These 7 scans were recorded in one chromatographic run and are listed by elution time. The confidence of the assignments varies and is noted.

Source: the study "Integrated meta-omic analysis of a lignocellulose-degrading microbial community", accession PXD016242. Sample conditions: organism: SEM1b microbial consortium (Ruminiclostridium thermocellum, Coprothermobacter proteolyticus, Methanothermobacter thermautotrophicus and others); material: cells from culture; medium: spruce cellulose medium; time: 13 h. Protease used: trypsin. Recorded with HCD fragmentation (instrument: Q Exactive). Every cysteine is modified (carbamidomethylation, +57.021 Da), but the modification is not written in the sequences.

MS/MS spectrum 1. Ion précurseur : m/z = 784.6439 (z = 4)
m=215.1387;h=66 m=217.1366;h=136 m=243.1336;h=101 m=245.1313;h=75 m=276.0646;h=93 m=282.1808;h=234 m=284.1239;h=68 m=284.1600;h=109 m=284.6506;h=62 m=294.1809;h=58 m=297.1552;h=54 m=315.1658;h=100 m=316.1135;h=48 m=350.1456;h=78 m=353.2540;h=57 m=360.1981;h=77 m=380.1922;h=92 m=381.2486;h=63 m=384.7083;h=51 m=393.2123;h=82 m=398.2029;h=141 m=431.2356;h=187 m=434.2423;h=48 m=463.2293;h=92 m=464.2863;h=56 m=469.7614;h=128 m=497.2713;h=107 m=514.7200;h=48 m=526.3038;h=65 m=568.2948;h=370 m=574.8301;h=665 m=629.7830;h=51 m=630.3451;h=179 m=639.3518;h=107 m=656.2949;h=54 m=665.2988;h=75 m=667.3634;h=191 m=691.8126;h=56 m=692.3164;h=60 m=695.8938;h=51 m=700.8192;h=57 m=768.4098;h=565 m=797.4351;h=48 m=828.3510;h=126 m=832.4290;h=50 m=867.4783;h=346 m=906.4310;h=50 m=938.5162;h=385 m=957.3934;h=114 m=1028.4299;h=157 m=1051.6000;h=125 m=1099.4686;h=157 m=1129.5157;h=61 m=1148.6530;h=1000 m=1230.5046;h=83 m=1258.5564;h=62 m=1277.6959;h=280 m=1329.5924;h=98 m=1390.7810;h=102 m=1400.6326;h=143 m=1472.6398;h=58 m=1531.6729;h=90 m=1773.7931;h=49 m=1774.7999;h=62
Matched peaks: {"int. IE-CO": 215.14, "int. MI-CO": 217.14, "int. IE": 243.13, "int. MI": 245.13, "int. PLA": 282.18, "y(5)++": 284.65, "b(3)-H2O+": 297.16, "b(3)+": 315.17, "int. DEA": 316.11, "int. PDH": 350.15, "y(3)+": 360.20, "int. PLAV": 381.25, "y(7)++": 384.71, "b(4)-H2O+": 398.20, "y(4)+": 431.24, "y(8)++": 434.24, "int. PDHL": 463.23, "y(9)++": 469.76, "b(5)-H2O+": 497.27, "y(10)++": 526.30, "y(5)+": 568.29, "y(11)++": 574.83, "y(12)-H2O++": 630.35, "y(12)++": 639.35, "y(6)+": 667.36, "y(13)++": 695.89, "y(7)+": 768.41, "y(8)+": 867.48, "y(9)+": 938.52, "y(10)+": 1051.60, "y(11)+": 1148.65, "y(12)+": 1277.70, "y(13)+": 1390.78}
Interpretation: NVTTVPDHLSYDEAAMIEPLAVTVHAANR via the M+1 peak
ID confidence: 90%
Other candidates: none
Modified residues: none; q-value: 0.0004

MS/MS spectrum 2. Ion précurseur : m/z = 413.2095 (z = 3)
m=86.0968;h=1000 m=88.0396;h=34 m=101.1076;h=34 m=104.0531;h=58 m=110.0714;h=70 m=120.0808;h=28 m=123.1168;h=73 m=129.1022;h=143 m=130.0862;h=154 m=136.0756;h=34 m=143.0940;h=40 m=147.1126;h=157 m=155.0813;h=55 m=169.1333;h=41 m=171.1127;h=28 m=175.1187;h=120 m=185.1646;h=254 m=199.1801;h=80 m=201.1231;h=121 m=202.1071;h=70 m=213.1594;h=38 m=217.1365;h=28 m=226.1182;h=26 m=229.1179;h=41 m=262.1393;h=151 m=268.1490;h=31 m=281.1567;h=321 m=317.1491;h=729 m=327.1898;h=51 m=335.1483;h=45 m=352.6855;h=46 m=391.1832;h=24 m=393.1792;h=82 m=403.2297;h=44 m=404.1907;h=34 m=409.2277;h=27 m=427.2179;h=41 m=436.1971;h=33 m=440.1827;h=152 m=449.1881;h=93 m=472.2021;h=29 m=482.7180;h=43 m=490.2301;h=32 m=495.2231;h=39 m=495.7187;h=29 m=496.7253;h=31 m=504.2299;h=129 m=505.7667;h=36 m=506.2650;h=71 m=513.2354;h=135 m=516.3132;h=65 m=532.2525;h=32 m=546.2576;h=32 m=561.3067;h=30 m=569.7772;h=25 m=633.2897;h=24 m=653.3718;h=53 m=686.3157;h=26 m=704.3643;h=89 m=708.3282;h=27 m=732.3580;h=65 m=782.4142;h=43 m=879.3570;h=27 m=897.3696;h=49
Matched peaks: {"immonium L/I": 86.10, "immonium D": 88.04, "immonium K": 101.11, "immonium M": 104.05, "y(1)-H2O+": 129.10, "y(1)-NH3+": 130.09, "y(1)+": 147.11, "int. PG": 155.08, "int. GI": 171.11, "a(2)+": 185.16, "b(2)+": 213.16, "y(2)+": 262.14, "y(3)+": 393.18, "y(7)++": 436.20, "y(9)-H2O++": 504.23, "y(4)+": 506.27, "y(9)++": 513.24, "y(10)++": 569.78, "b(6)+": 633.29, "a(7)+": 704.36, "b(7)+": 732.36}
Interpretation: VLPGIDVLMDK plus a calcium ion in place of two protons (+37.947 Da), site not determined
ID confidence: 90%
Other candidates: none

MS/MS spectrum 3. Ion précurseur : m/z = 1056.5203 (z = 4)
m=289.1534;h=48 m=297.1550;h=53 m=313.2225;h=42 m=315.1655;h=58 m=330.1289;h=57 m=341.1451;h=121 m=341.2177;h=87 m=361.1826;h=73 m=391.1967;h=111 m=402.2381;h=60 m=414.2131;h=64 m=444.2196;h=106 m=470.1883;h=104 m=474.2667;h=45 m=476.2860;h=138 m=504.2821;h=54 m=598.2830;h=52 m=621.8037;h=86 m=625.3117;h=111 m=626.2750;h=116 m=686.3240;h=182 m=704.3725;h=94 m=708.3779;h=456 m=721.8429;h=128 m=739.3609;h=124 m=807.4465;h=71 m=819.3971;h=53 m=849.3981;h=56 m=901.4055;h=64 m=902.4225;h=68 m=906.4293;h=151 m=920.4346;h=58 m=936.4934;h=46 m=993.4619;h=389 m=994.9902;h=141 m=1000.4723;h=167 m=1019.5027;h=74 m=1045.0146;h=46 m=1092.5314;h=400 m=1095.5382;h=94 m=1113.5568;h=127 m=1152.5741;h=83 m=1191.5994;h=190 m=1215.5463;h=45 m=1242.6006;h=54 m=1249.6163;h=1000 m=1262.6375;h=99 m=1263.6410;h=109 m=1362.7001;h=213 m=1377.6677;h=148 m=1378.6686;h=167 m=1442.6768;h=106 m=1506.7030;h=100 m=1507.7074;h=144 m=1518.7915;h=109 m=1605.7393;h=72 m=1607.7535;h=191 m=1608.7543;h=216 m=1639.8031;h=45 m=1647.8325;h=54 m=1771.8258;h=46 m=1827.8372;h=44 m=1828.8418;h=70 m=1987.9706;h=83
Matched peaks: {"int. INS-H2O": 297.16, "int. INS": 315.17, "int. EEA": 330.13, "int. PNE": 341.15, "y(3)+": 361.18, "int. YIN": 391.20, "b(3)+": 414.21, "int. PNEE": 470.19, "y(4)+": 474.27, "b(10)++": 621.80, "y(11)++": 625.31, "int. PNEEGV": 626.28, "b(11)++": 686.32, "y(6)+": 708.38, "b(12)++": 721.84, "y(7)+": 807.45, "b(7)+": 901.41, "y(8)+": 936.49, "b(8)+": 1000.47, "y(19)++": 1045.01, "y(20)++": 1095.54, "b(9)+": 1113.56, "y(10)+": 1152.57, "b(10)+": 1242.60, "y(11)+": 1249.62, "y(12)+": 1362.70, "b(12)+": 1442.68, "y(14)+": 1518.79, "b(13)+": 1605.74, "y(15)+": 1647.83, "y(18)+": 1987.97}
Interpretation: NLWDKDEVIEEAYINSITTPNEEGVIPSEEVPHLEGR via the M+1 peak
ID confidence: 95%
Other candidates: none
Modified residues: none; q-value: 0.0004

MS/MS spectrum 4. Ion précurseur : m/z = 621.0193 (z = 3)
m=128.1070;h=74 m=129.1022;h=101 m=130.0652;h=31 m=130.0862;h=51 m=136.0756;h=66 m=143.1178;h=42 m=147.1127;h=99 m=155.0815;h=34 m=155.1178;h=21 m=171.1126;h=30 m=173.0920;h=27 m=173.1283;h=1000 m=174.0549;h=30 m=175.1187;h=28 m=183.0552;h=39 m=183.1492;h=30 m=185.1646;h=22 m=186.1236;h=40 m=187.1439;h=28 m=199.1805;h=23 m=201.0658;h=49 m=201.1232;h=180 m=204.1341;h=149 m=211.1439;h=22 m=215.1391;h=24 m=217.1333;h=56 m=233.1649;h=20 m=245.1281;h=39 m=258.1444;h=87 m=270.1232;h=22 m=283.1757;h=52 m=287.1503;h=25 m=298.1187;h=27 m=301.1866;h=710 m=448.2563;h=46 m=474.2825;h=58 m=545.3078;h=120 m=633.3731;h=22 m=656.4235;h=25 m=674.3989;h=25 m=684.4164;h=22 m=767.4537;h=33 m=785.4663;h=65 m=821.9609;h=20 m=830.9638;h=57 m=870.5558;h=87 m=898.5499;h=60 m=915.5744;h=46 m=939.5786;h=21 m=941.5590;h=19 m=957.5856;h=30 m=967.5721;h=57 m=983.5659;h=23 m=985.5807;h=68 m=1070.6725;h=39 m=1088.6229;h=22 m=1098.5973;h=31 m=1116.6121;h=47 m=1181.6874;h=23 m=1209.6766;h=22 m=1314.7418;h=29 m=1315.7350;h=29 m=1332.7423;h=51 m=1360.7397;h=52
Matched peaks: {"y(1)-H2O+": 129.10, "y(1)-NH3+": 130.09, "int. IG-CO": 143.12, "y(1)+": 147.11, "int. PG": 155.08, "int. IG": 171.11, "a(2)+": 173.13, "int. PI-CO": 183.15, "y(2)-H2O+": 186.12, "int. IT-CO": 187.14, "b(2)+": 201.12, "y(2)+": 204.13, "int. PI": 211.14, "int. IT": 215.14, "int. PF-CO": 217.13, "int. PF": 245.13, "b(3)+": 258.14, "y(3)-H2O+": 283.18, "y(3)+": 301.19, "y(4)+": 448.26, "int. GLFR": 474.28, "y(5)+": 545.31, "b(6)+": 674.40, "y(14)-H2O++": 821.96, "y(14)++": 830.96, "a(9)+": 957.59, "b(9)-H2O+": 967.57, "b(9)+": 985.58}
Interpretation: SIGLFRPITIW[+31.9898]PFPGK
ID confidence: 90%
Other candidates: none
Modified residues: dioxidation on W11; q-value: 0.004

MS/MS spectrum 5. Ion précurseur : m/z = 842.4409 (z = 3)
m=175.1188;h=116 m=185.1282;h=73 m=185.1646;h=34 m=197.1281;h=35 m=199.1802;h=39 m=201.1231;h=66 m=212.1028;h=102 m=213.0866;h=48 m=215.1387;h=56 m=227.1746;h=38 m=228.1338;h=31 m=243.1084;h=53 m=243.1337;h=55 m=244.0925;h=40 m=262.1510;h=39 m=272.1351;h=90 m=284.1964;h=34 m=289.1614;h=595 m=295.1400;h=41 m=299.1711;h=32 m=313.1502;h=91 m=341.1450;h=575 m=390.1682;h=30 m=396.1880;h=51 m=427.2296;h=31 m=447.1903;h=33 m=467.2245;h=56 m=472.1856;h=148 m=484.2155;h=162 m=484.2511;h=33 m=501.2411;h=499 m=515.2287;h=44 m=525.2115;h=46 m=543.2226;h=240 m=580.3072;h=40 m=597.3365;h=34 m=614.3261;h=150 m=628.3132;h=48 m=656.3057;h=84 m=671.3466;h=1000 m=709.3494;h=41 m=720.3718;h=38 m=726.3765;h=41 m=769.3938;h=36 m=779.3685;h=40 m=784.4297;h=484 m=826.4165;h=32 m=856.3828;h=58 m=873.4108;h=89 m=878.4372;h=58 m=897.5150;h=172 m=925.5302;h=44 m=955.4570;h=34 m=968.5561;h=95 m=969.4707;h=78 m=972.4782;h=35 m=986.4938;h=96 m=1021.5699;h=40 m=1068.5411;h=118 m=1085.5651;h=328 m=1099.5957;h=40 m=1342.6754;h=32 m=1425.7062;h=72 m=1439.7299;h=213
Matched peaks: {"y(1)+": 175.12, "b(2)+": 185.13, "int. II-CO": 199.18, "int. PGG": 212.10, "int. PD": 213.09, "int. LE-CO": 215.14, "int. II": 227.17, "int. LN": 228.13, "int. NQ": 243.11, "int. LE": 243.13, "int. GGE": 244.09, "y(2)-NH3+": 272.14, "int. ILG": 284.20, "y(2)+": 289.16, "b(3)+": 299.17, "int. PGGE": 341.15, "b(4)+": 427.23, "b(5)-NH3+": 467.22, "int. PGGEM": 472.19, "y(4)-NH3+": 484.22, "b(5)+": 484.25, "y(4)+": 501.24, "int. PGGEMA": 543.22, "b(6)-NH3+": 580.31, "b(6)+": 597.34, "y(5)+": 614.33, "y(6)+": 671.35, "b(7)-NH3+": 709.35, "y(14)++": 720.37, "b(7)+": 726.38, "y(7)+": 784.43, "y(8)+": 897.52, "y(9)+": 968.56, "y(10)+": 1099.60, "y(13)+": 1342.68, "y(14)+": 1439.73}
Interpretation: ALNQGLEMIIPGGEMAILGLPDNR via the M+3 peak
ID confidence: 99%
Other candidates: none
Modified residues: none; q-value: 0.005

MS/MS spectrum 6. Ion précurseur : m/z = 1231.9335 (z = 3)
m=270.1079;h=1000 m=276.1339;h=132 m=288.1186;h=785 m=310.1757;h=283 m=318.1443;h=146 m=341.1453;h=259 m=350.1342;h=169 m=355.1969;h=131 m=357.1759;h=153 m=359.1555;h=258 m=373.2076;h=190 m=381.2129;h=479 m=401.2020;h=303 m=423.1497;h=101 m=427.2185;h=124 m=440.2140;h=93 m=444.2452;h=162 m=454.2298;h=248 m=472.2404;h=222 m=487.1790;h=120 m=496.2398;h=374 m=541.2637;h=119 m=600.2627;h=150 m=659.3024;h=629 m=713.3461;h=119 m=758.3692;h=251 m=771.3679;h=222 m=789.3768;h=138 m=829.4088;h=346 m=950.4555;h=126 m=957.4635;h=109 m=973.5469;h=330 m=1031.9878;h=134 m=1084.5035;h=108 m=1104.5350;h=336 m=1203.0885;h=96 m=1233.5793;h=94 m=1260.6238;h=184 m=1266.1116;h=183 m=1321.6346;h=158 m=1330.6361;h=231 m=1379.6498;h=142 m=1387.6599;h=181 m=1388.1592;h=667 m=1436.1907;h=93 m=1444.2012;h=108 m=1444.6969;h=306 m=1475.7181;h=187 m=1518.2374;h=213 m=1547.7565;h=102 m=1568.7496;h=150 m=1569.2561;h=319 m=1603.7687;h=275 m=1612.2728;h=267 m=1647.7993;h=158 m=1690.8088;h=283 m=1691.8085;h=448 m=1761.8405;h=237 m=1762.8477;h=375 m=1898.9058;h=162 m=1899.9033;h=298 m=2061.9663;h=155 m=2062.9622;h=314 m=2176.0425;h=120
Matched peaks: {"b(3)-H2O+": 270.11, "int. FQ": 276.13, "b(3)+": 288.12, "y(2)+": 310.18, "int. YDA": 350.13, "int. LNQ[+0.9840]": 357.18, "a(4)+": 373.21, "y(3)+": 381.21, "b(4)+": 401.20, "a(5)+": 444.25, "b(5)-H2O+": 454.23, "b(5)+": 472.24, "y(4)+": 496.24, "b(6)-H2O+": 541.26, "y(5)+": 659.30, "y(6)+": 758.37, "b(8)-H2O+": 789.38, "y(7)+": 829.41, "y(8)+": 957.46, "y(9)+": 1104.54, "y(11)+": 1260.62, "y(25)++": 1266.11, "y(26)-H2O++": 1321.63, "y(26)++": 1330.64, "y(27)++": 1387.66, "y(28)++": 1444.20, "y(28)++ isotope": 1444.70, "y(14)+": 1475.72, "b(31)++": 1518.24, "y(16)+": 1603.77, "y(17)+": 1690.81, "y(17)+ isotope": 1691.81, "y(18)+": 1761.84, "y(18)+ isotope": 1762.85, "y(19)+": 1898.91, "y(19)+ isotope": 1899.90, "y(20)+": 2061.97, "y(20)+ isotope": 2062.96}
Interpretation: GTEIASTFLNQ[+0.9840]GADIIYHASGASGAGVFQAVYDAYK
ID confidence: 85%
Other candidates: GTEIASTFLN[+0.9840]QGADIIYHASGASGAGVFQAVYDAYK, probability 10%
Modified residues: deamidation on Q11; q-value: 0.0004

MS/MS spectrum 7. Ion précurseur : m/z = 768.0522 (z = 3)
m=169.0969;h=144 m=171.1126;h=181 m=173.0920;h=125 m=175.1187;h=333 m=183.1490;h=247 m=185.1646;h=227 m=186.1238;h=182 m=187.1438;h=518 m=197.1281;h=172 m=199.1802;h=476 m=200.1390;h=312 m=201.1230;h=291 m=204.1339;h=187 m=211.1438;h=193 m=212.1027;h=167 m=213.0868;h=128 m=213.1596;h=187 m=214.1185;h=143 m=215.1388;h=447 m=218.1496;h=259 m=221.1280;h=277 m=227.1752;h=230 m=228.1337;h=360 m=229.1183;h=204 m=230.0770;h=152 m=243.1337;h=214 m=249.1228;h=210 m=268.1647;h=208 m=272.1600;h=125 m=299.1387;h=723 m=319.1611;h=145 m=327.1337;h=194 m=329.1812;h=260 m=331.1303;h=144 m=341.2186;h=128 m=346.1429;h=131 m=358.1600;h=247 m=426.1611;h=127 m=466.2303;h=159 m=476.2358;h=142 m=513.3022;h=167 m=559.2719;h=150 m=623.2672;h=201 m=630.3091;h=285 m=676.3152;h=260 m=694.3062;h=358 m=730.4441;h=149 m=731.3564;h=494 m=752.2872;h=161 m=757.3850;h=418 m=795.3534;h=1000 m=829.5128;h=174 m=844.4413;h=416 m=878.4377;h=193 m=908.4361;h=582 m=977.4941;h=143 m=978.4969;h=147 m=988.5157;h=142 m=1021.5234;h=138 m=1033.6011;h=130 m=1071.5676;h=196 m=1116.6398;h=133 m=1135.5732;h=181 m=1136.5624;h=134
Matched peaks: {"y(2)-H2O+": 200.14, "y(2)-NH3+": 201.12, "y(2)+": 218.15, "a(2)+": 299.14, "b(2)+": 327.13, "y(3)-H2O+": 329.18, "int. LNL": 341.22, "y(4)+": 476.24, "y(5)-CH4SO+": 559.27, "y(5)+": 623.27, "y(6)-CH4SO+": 630.31, "y(6)+": 694.31, "y(7)-CH4SO+": 731.36, "b(6)-NH3+": 752.29, "y(7)+": 795.35, "y(8)-CH4SO+": 844.44, "y(8)+": 908.44, "y(9)+": 1021.52, "y(10)-CH4SO+": 1071.57, "y(10)+": 1135.57}
Interpretation: YYNN[+0.9840]NVIATLNLLTAM[+15.9949]EEAK
ID confidence: 30%
Other candidates: YYNNNVIATLNLLTAM[+15.9949]EEAK via the M+1 peak, probability 20%; YYN[+0.9840]NNVIATLNLLTAM[+15.9949]EEAK, probability 20%; YYNNN[+0.9840]VIATLNLLTAM[+15.9949]EEAK, probability 15%